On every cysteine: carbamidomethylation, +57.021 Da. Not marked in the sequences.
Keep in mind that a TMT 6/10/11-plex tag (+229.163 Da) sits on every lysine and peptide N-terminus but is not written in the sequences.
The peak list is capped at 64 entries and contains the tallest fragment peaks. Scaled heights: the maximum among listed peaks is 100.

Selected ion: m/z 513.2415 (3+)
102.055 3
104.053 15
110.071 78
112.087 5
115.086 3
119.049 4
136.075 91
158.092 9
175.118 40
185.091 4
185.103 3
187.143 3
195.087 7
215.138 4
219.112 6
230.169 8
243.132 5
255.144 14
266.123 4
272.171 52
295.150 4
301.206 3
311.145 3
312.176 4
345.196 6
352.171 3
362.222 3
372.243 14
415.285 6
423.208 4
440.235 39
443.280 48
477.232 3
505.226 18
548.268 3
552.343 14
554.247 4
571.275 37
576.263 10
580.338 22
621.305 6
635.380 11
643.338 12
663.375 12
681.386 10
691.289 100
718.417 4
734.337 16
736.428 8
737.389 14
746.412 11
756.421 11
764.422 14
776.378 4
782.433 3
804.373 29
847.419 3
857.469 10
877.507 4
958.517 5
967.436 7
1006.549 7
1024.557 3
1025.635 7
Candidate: DCADLYMAGHR
Certainty: 99%
Error: +0.7 ppm; Share of listed intensity explained: 61%; Bond coverage: 10 of 10; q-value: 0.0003; Source protein: Fibrinogen C-terminal domain-containing protein (NEMVEDRAFT_v1g90597, A7RR21); Taxon: Nematostella vectensis; Observed mass: 1536.703 Da
Assignments:
| m/z | ion |
|---|---|
| 104.05 | imm(M) |
| 110.07 | imm(H) |
| 112.09 | imm(R-NH3) |
| 136.08 | imm(Y) |
| 158.09 | y1-NH3 |
| 175.12 | y1 |
| 185.10 | y3^2 |
| 195.09 | internal-GH |
| 230.17 | tag ion |
| 266.12 | internal-AGH |
| 295.15 | y2-NH3 |
| 312.18 | y2 |
| 345.20 | b1 |
| 352.17 | y3-NH3 |
| 423.21 | y4-NH3 |
| 440.24 | y4 |
| 477.23 | a2 |
| 505.23 | b2 |
| 548.27 | a3 |
| 554.25 | y5-NH3 |
| 571.28 | y5 |
| 576.26 | b3 |
| 691.29 | b4 |
| 734.34 | y6 |
| 776.38 | a5 |
| 804.37 | b5 |
| 847.42 | y7 |
| 967.44 | b6 |

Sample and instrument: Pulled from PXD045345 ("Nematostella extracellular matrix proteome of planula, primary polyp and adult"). The sample under study is from Nematostella vectensis. The sample: material: decellularized mesoglea (extracellular matrix). Proteolytic enzyme: trypsin. The instrument in this experiment was Q Exactive.